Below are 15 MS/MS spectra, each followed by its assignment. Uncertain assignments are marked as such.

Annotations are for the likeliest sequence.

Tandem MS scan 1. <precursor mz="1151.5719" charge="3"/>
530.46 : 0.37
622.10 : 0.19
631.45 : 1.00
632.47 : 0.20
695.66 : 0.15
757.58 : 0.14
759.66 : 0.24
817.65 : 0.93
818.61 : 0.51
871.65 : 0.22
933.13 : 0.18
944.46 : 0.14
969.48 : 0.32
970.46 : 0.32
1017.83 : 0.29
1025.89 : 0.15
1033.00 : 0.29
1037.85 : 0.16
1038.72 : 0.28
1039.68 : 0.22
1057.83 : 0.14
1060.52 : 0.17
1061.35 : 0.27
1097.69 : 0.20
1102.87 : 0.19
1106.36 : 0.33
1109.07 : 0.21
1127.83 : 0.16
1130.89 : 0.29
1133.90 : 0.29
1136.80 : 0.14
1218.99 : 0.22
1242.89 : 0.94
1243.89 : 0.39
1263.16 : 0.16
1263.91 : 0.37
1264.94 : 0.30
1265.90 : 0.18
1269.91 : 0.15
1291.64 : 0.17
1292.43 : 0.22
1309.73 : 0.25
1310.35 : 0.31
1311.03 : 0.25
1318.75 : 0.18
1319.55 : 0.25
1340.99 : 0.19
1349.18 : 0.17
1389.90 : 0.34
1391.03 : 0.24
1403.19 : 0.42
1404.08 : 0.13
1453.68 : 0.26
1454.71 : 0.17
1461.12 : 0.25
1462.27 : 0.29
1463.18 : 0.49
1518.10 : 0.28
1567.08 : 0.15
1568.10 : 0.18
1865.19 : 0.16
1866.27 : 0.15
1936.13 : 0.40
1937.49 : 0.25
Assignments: {"y4": 530.46, "y11^2+": 622.10, "y5": 631.45, "y5 13C": 632.47, "y12^2+": 695.66, "b8": 757.58, "y14^2+": 759.66, "y7": 817.65, "y7 13C": 818.61, "b9": 871.65, "b19^2+": 933.13, "y18^2+": 944.46, "y9": 1017.83, "b22^2+": 1033.00, "b11": 1097.69, "b23^2+": 1106.36, "y10-H2O": 1127.83, "b25^2+": 1218.99, "y11": 1242.89, "y11 13C": 1243.89, "b27^2+": 1318.75, "y12": 1389.90, "y12 13C": 1391.03, "b29-H2O^2+": 1403.19, "b19": 1865.19, "b19 13C": 1866.27, "b20": 1936.13}
Potential peptides:
  LISEAGGENPEAGDLLGQLAGAM(ox)PQSISVTPEER [90%]
Modified residues: oxidation on M23; Elemental formula: C145H238N40O55S; Measured neutral mass: 3451.694 Da; Residues whose order the peaks leave open: L1-E8, P10-E11, A12-L16, G17-L19, G21-A22, P24-Q25, S26-I27, S28-V29, P31-R34

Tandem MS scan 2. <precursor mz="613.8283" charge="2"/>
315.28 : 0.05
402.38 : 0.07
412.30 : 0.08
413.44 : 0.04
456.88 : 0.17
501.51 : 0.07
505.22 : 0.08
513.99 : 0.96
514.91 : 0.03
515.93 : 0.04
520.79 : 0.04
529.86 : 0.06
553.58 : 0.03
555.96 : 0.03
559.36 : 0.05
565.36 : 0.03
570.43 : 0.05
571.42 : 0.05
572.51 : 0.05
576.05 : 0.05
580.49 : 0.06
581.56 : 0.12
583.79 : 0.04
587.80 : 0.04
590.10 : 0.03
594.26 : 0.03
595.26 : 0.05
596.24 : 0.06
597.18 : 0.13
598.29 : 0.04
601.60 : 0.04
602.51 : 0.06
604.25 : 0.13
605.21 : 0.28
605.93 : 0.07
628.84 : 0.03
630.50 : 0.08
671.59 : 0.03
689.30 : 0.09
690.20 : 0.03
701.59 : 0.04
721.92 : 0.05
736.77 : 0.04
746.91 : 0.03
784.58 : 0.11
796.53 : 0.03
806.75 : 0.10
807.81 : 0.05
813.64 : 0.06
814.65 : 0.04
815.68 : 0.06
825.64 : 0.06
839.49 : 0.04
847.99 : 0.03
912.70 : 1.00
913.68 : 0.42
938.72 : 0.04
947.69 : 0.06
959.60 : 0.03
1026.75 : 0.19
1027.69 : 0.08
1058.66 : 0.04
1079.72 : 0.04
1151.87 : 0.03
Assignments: {"b3": 315.28, "y3": 402.38, "b4": 412.30, "y8^2+": 456.88, "y4": 501.51, "y9-H2O^2+": 505.22, "y9^2+": 513.99, "b6-NH3": 580.49, "precursor-H2O^2+": 605.21, "y5": 630.50, "y6": 701.59, "y7": 815.68, "b8": 825.64, "y8": 912.70, "y8 13C": 913.68, "b9": 938.72, "y9": 1026.75, "y9 13C": 1027.69}
Potential peptides:
  SLNPNAEVLNR [99%]
Modified residues: none; Elemental formula: C51H87N17O18; Measured neutral mass: 1225.642 Da; Residues whose order the peaks leave open: S1-L2, N10-R11

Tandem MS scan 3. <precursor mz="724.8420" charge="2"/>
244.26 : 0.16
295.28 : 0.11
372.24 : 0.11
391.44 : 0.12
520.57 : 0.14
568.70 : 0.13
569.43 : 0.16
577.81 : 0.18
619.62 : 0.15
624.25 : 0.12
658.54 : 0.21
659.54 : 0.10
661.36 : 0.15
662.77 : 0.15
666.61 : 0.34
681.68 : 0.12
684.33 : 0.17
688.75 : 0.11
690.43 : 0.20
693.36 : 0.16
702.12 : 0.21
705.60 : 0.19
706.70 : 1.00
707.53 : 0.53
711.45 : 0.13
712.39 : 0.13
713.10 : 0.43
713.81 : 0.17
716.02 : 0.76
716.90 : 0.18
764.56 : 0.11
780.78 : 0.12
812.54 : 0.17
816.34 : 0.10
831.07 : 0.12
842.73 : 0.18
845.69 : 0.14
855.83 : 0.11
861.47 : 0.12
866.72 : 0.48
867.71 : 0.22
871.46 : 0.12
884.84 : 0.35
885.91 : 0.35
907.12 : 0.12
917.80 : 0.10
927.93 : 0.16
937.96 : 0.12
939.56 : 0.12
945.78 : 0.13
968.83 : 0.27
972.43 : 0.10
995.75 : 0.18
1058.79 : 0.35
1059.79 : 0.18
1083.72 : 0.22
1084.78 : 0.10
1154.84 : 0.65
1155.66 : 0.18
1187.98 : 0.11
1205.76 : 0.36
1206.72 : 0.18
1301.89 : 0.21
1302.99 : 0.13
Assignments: {"b2": 295.28, "y3": 391.44, "precursor-H2O^2+": 716.02, "y7": 968.83, "b8": 1058.79, "b8 13C": 1059.79, "y8": 1083.72, "y8 13C": 1084.78, "y9": 1154.84, "y9 13C": 1155.66, "b9": 1205.76, "b9 13C": 1206.72, "y10": 1301.89, "y10 13C": 1302.99}
Potential peptides:
  FFADM(ox)WMLFPK [60%]
  FFADMWM(ox)LFPK [40%]
Localization is not certain.
Measured neutral mass: 1447.669 Da

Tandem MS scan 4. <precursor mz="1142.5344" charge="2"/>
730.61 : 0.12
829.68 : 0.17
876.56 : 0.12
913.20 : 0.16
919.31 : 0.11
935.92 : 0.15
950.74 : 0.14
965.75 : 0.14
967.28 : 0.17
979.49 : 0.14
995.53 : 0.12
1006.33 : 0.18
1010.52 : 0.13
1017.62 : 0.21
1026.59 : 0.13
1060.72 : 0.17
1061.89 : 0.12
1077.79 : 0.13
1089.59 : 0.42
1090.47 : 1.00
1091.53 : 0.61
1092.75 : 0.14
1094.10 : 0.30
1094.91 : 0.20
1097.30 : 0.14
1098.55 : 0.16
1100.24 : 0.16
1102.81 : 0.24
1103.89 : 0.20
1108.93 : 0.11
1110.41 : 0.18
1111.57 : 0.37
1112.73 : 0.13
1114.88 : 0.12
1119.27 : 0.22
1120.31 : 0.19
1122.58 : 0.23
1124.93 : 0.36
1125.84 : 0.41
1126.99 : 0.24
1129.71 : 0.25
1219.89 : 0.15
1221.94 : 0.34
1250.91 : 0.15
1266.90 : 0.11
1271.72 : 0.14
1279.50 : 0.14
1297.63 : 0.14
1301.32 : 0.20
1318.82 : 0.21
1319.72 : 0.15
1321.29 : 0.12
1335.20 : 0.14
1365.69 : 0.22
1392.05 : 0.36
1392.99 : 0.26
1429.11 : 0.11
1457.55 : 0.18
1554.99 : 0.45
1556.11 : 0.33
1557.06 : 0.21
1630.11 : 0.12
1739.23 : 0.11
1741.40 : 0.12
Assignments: {"b7": 730.61, "b8-NH3": 876.56, "b9": 950.74, "y9-NH3": 1017.62, "b11": 1122.58, "y12": 1219.89, "y14": 1392.05, "y14 13C": 1392.99, "y15": 1554.99, "y15 13C": 1556.11}
Potential peptides:
  NNVAM(ox)AIYGDGAGNQGQLFEAK [90%]
Modified residues: oxidation on M5; Elemental formula: C97H150N28O34S; Measured neutral mass: 2283.054 Da; Residues whose order the peaks leave open: N1-I7, A12-K22

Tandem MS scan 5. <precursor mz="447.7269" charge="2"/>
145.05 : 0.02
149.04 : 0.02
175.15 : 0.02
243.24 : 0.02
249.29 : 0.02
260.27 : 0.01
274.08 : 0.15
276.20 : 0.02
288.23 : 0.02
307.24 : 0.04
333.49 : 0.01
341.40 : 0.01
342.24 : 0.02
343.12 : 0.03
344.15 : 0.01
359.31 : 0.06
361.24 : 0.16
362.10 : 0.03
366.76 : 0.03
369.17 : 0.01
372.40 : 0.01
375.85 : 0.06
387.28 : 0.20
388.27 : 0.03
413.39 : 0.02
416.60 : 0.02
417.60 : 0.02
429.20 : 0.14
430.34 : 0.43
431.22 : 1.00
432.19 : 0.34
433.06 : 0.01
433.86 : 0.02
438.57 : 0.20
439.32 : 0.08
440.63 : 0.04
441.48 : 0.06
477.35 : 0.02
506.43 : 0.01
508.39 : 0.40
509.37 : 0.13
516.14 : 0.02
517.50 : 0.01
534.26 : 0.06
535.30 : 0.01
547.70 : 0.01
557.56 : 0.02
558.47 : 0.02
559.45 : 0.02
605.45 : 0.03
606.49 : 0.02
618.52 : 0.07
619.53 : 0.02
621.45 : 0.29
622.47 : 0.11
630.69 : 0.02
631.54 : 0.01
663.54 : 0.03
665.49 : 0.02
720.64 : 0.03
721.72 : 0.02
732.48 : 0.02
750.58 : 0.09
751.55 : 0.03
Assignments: {"b2": 145.05, "b3": 274.08, "a4": 359.31, "y2": 361.24, "y2 13C": 362.10, "y5^2+": 375.85, "b4": 387.28, "b4 13C": 388.27, "precursor-H2O^2+": 438.57, "y3": 508.39, "y3 13C": 509.37, "b5": 534.26, "b5 13C": 535.30, "y4": 621.45, "y4 13C": 622.47, "y5": 750.58, "y5 13C": 751.55}
Potential peptides:
  SGEIFWR [95%]
Modified residues: none; Elemental formula: C42H59N11O11; Measured neutral mass: 893.439 Da; Residues whose order the peaks leave open: S1-G2, W6-R7

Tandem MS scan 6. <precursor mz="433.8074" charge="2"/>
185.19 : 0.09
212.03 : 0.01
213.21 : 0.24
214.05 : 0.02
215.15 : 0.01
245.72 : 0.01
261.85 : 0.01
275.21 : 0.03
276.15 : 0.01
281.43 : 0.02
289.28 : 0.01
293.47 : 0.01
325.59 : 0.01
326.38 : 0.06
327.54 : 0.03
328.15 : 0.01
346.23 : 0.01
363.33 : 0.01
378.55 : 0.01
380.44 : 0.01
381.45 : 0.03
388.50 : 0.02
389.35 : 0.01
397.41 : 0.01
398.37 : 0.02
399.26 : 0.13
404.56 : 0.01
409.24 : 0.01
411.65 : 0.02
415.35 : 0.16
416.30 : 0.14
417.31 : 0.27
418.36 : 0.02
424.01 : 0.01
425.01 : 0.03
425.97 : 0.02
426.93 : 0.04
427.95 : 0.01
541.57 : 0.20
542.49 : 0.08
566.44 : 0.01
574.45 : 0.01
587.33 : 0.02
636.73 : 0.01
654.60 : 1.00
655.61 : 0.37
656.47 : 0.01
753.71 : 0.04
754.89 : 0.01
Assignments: {"a2": 185.19, "b2": 213.21, "b3": 326.38, "precursor-H2O^2+": 425.01, "y5": 541.57, "y5 13C": 542.49, "y6": 654.60, "y6 13C": 655.61, "y7": 753.71, "y7 13C": 754.89}
Potential peptides:
  LVLPALLK [80%]
Measured neutral mass: 865.600 Da

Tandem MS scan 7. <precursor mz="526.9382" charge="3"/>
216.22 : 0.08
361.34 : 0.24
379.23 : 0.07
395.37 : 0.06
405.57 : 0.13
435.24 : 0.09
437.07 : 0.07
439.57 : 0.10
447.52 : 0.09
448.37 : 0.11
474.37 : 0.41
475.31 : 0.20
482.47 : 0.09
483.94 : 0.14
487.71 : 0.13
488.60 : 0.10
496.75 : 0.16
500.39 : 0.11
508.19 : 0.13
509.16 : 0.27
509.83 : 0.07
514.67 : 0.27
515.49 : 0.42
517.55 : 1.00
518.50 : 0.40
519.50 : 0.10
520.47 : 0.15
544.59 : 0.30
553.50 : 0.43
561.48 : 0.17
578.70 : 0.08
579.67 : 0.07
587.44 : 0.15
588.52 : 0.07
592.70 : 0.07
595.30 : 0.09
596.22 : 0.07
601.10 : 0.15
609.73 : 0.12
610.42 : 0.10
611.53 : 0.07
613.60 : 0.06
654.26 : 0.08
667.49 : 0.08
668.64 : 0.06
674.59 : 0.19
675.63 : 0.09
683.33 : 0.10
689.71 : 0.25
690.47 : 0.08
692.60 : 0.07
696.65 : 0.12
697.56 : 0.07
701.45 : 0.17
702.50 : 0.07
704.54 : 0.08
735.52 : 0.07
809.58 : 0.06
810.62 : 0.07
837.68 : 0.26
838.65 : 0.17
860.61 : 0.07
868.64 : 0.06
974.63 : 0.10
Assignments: {"y3": 361.34, "b7-H2O^2+": 395.37, "y8^2+ or y12^3+": 435.24, "y4": 474.37, "y9^2+": 483.94, "b9^2+": 496.75, "b10-H2O^2+": 544.59, "b10^2+": 553.50, "y5": 587.44, "y5 13C": 588.52, "b5-H2O": 595.30, "b11-H2O^2+": 601.10, "b12^2+": 674.59, "y6": 701.45, "y6 13C": 702.50}
Potential peptides:
  EFQHAPPANLLEGR [99%]
Modified residues: none; Elemental formula: C70H107N21O21; Measured neutral mass: 1577.793 Da; Residues whose order the peaks leave open: E1-A5, P6-A8, G13-R14

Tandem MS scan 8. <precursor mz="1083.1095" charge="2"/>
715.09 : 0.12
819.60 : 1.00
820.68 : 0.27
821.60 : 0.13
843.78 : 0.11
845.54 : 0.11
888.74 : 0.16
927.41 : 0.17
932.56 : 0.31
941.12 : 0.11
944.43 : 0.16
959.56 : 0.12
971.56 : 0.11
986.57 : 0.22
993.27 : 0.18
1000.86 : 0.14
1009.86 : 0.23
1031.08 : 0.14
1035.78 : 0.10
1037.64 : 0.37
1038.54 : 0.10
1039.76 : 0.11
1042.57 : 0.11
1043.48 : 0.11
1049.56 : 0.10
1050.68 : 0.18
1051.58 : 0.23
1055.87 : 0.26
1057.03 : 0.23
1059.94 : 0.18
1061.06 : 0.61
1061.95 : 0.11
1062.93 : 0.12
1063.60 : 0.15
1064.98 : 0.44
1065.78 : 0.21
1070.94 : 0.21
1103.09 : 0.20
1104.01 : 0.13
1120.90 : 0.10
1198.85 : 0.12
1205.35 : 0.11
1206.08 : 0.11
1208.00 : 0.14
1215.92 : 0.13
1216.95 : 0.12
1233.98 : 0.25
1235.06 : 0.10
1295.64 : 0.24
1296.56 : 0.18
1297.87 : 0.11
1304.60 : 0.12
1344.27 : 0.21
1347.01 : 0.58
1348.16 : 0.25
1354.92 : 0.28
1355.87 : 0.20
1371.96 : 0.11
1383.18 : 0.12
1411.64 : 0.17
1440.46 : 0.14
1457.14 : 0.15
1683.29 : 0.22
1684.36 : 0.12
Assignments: {"y8": 819.60, "y8 13C": 820.68, "y18^2+": 927.41, "y9": 932.56, "b11": 1120.90, "y12-NH3": 1198.85, "y12": 1215.92, "y12 13C": 1216.95, "b12": 1233.98, "b12 13C": 1235.06, "b13": 1347.01, "b13 13C": 1348.16, "y14": 1457.14, "y16": 1683.29, "y16 13C": 1684.36}
Potential peptides:
  AQLGLPELQLGIIPGFGGTQR [90%]
Modified residues: none; Elemental formula: C98H161N27O28; Measured neutral mass: 2164.204 Da; Residues whose order the peaks leave open: A1-L3, G4-L5, P6-E7, L8-Q9, L10-G11, P14-R21

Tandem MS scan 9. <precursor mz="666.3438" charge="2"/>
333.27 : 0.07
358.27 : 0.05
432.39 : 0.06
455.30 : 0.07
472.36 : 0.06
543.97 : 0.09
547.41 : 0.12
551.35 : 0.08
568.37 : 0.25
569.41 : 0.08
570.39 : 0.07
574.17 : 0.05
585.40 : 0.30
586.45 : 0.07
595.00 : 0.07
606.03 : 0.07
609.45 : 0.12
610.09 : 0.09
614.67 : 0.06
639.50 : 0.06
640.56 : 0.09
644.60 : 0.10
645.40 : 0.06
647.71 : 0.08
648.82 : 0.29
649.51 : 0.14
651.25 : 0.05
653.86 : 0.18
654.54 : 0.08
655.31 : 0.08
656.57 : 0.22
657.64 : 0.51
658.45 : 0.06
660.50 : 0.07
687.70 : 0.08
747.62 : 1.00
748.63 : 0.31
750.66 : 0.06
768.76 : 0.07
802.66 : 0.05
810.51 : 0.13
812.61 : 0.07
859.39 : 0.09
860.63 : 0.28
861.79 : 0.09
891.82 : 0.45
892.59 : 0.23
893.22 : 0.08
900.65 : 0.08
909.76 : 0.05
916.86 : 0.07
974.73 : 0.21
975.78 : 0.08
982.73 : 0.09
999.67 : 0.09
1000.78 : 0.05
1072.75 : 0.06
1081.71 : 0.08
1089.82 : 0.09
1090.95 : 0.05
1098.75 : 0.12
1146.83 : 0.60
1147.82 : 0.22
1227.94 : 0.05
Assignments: {"y3": 333.27, "b4": 358.27, "y4": 432.39, "b5-NH3": 455.30, "b5": 472.36, "y5": 547.41, "b6-NH3": 568.37, "b6-NH3 13C": 569.41, "y11^2+": 574.17, "b6": 585.40, "b6 13C": 586.45, "y12^2+": 609.45, "b7-H2O": 654.54, "precursor-H2O^2+": 657.64, "y6": 660.50, "y7": 747.62, "y7 13C": 748.63, "y8": 860.63, "y8 13C": 861.79, "b9": 900.65, "y9": 974.73, "y9 13C": 975.78, "b10": 999.67, "b10 13C": 1000.78, "y10-NH3": 1072.75, "b11-NH3": 1081.71, "y10": 1089.82, "y10 13C": 1090.95, "b11": 1098.75, "y11": 1146.83, "y11 13C": 1147.82}
Potential peptides:
  NAGDNISLDVVSK [99%]
Modified residues: none; Elemental formula: C55H94N16O22; Measured neutral mass: 1330.673 Da; Residues whose order the peaks leave open: S12-K13

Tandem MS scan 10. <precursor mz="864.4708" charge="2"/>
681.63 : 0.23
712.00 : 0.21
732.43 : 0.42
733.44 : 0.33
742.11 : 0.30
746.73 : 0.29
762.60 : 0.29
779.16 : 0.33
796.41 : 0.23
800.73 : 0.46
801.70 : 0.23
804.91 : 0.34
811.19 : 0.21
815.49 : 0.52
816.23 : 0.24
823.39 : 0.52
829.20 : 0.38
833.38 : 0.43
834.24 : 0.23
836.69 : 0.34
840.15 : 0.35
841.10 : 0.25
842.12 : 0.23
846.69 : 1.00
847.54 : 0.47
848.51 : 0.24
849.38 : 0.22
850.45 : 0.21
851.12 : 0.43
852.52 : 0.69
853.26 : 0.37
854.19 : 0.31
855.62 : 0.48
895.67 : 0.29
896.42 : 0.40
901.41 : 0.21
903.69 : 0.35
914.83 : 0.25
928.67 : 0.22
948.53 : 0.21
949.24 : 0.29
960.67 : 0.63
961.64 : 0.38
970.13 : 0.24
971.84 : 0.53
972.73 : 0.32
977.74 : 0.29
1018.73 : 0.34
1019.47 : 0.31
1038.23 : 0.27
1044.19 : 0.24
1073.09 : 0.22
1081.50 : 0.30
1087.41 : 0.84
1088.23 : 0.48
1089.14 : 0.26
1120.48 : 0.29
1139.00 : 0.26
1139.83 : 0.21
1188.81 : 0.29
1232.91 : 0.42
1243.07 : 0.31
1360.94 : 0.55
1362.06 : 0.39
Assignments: {"b8-H2O": 796.41, "precursor-H2O^2+": 855.62, "b9": 928.67}
Potential peptides:
  LQVLSSEGNPTVVGTAR [60%]
Measured neutral mass: 1726.927 Da

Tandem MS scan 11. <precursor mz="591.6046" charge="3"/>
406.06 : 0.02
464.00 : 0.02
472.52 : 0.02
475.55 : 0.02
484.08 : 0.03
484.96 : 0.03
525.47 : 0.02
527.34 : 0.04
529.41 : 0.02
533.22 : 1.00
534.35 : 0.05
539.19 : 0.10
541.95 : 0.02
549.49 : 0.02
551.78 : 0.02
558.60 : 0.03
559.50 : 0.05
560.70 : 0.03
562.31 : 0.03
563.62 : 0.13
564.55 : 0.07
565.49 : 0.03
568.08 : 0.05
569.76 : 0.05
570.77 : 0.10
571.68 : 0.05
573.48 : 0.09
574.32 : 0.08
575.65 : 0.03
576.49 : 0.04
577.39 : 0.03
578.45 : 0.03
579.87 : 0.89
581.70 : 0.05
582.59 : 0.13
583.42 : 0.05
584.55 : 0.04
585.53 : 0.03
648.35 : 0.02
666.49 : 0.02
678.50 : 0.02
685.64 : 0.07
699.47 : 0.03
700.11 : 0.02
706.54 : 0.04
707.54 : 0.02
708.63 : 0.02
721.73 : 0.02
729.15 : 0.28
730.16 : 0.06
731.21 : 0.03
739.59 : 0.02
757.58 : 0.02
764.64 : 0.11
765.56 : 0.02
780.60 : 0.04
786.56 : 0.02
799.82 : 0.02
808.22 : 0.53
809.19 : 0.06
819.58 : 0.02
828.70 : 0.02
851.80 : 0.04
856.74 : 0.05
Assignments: {"b6": 533.22, "y14^3+": 539.19, "y9^2+": 563.62, "b11^2+": 570.77, "y12^2+": 729.15, "y13^2+": 764.64, "y14^2+": 808.22}
Potential peptides:
  ASSASEDIHQNVEEEK [95%]
Modified residues: none; Elemental formula: C71H113N21O32; Measured neutral mass: 1771.792 Da; Residues whose order the peaks leave open: A1-S2, S5-E6, I8-N11, V12-K16

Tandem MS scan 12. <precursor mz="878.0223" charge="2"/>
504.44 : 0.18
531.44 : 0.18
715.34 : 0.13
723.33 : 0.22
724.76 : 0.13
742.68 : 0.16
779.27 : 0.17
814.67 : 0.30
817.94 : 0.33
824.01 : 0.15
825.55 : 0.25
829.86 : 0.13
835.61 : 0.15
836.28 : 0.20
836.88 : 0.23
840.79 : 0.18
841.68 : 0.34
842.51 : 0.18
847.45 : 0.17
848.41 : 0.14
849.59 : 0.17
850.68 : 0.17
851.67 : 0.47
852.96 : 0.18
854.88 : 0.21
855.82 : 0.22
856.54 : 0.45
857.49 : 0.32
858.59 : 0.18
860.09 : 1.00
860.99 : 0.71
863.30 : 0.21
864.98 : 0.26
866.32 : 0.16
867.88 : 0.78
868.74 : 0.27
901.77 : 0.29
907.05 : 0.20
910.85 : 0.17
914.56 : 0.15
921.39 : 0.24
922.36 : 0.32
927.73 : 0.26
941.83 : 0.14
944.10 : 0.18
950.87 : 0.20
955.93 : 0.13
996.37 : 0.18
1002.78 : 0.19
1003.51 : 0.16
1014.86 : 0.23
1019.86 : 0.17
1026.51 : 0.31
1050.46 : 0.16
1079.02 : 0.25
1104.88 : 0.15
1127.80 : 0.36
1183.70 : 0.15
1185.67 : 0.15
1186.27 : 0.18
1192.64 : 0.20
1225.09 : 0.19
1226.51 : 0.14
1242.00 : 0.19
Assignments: {"y4": 531.44, "y7": 814.67, "y8": 901.77, "b9": 941.83, "y9": 1014.86, "y10": 1127.80}
Potential peptides:
  TLVNSLLLSGLLENLR [90%]
Modified residues: none; Elemental formula: C78H139N21O24; Measured neutral mass: 1754.030 Da; Residues whose order the peaks leave open: T1-L6, G10-L12, E13-R16

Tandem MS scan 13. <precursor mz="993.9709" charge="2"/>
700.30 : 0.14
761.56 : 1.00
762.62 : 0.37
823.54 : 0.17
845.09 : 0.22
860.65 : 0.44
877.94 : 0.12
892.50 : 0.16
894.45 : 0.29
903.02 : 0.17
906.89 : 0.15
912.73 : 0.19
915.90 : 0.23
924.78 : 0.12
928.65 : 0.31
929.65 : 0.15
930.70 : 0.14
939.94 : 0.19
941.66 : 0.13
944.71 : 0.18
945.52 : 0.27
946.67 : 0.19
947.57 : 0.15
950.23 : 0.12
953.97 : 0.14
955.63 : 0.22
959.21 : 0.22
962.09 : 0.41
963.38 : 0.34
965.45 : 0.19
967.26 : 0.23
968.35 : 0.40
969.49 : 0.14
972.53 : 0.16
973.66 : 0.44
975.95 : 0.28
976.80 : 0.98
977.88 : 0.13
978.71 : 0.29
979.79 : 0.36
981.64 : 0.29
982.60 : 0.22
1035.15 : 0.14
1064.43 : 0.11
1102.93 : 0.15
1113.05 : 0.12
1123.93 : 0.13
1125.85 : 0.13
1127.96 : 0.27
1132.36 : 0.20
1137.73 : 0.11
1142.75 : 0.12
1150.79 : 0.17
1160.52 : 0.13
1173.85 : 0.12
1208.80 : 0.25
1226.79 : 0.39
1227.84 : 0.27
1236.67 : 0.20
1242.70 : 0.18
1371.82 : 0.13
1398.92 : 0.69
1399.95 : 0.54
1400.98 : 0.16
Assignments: {"y6": 761.56, "y6 13C": 762.62, "y7": 860.65, "y17^2+": 944.71, "y8-H2O": 955.63, "y8": 973.66, "y10": 1173.85, "b12-H2O": 1208.80, "b12": 1226.79, "b12 13C": 1227.84, "y12": 1398.92, "y12 13C": 1399.95}
Potential peptides:
  VDSESAPQAEIVPQMEEK [90%]
Modified residues: none; Elemental formula: C83H135N21O33S; Measured neutral mass: 1985.927 Da; Residues whose order the peaks leave open: D2-A6, P7-Q8, A9-E10, P13-K18

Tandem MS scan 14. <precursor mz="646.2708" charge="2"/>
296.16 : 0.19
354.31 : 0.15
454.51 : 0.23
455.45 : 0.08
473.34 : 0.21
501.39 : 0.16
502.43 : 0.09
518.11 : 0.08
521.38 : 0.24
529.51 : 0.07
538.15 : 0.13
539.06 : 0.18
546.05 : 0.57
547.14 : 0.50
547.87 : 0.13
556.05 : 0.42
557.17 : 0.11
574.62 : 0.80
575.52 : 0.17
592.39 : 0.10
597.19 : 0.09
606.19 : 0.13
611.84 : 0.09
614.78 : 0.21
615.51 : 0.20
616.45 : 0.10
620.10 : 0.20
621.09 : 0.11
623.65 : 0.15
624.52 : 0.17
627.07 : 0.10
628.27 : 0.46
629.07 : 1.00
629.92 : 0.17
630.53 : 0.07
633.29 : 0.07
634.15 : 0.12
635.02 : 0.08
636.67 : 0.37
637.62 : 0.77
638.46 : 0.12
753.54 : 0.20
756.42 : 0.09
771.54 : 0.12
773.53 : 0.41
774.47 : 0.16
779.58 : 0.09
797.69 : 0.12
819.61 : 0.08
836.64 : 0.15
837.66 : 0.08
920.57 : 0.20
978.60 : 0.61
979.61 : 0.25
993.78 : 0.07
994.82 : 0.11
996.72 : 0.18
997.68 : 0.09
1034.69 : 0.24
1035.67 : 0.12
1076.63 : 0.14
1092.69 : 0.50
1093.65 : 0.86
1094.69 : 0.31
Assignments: {"y2": 296.16, "b3-H2O": 354.31, "b4-H2O": 501.39, "y8^2+": 518.11, "y4": 521.38, "b9^2+": 556.05, "precursor-H2O^2+": 637.62, "b6-H2O": 753.54, "y6-NH3": 756.42, "b6": 771.54, "y6": 773.53, "y6 13C": 774.47, "y7": 920.57, "b8-H2O": 978.60, "b8-H2O 13C": 979.61, "b8": 996.72, "b8 13C": 997.68, "y8": 1034.69, "y8 13C": 1035.67, "b9-H2O": 1092.69}
Potential peptides:
  EQNFDHPQNY [99%]
Modified residues: none; Elemental formula: C56H74N16O20; Measured neutral mass: 1290.527 Da; Residues whose order the peaks leave open: E1-Q2, D5-H6, P7-Q8

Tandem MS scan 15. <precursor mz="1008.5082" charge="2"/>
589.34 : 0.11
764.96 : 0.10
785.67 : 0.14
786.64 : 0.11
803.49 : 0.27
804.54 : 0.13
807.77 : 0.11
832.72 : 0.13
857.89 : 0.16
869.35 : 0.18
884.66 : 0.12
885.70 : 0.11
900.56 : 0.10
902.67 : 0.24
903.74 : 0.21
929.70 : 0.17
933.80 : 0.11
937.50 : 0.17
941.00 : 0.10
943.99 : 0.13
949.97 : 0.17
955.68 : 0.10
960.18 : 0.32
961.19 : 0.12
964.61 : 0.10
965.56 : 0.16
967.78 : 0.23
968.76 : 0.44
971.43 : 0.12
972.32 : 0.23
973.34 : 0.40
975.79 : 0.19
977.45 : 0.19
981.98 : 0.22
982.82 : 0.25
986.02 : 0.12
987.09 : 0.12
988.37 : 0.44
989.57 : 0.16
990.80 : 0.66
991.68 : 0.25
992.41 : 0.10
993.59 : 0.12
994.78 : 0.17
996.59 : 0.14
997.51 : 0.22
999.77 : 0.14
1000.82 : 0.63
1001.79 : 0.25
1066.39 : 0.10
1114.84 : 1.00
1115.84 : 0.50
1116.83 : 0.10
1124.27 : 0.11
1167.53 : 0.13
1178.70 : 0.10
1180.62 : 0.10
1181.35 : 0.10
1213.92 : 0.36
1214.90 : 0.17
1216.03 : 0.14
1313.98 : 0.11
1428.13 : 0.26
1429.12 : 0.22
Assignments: {"b5": 589.34, "b7": 803.49, "b7 13C": 804.54, "y7": 832.72, "b8-H2O": 884.66, "b8": 902.67, "y8": 903.74, "precursor-H2O^2+": 999.77, "y9": 1000.82, "y9 13C": 1001.79, "y10": 1114.84, "y10 13C": 1115.84, "y11": 1213.92, "y11 13C": 1214.90}
Potential peptides:
  TSDWVDVVNPATQEIVSR [90%]
Modified residues: none; Elemental formula: C87H138N24O31; Measured neutral mass: 2015.002 Da; Residues whose order the peaks leave open: T1-V5, D6-V7, T12-R18

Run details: Origin (species): Selaginella moellendorffii. Digestion was done with trypsin. Instrument of acquisition: Orbitrap Fusion Lumos. MS2 resolution: low (0.5 m/z tolerance).